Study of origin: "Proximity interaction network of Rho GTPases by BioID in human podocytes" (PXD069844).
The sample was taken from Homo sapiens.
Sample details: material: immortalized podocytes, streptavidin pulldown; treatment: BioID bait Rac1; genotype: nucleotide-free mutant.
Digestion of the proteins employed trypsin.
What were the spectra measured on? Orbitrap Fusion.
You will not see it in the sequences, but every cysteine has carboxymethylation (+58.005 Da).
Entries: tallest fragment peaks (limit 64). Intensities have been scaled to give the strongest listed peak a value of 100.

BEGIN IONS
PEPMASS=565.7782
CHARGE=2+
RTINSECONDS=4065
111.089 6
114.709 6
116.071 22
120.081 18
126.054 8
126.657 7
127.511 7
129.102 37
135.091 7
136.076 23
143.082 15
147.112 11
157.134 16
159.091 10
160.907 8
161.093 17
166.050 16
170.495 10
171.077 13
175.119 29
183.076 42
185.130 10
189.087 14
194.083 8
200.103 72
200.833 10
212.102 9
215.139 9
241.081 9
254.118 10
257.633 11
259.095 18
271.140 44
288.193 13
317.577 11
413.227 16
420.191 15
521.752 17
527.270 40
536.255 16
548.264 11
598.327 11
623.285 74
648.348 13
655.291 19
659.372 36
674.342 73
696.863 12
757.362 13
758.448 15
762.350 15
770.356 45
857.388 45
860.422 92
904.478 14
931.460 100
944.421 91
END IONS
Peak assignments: F immonium 120.081, W immonium 159.091, y1 175.119, b2-17 183.076, b2 200.103, b3-17 254.118, b3 271.140, y3 413.227, y8-17^2 521.752, y4 527.270, y5 674.342, y6 860.422, y7 931.460
Peptide call: AQAWFNTHR
Confidence in the match: high
Elemental formula: C51H71N17O13
Mass error: +0.1 ppm
Termini: one end was not made by the enzyme
Stretches of unproven order: A1-Q2, T7-H8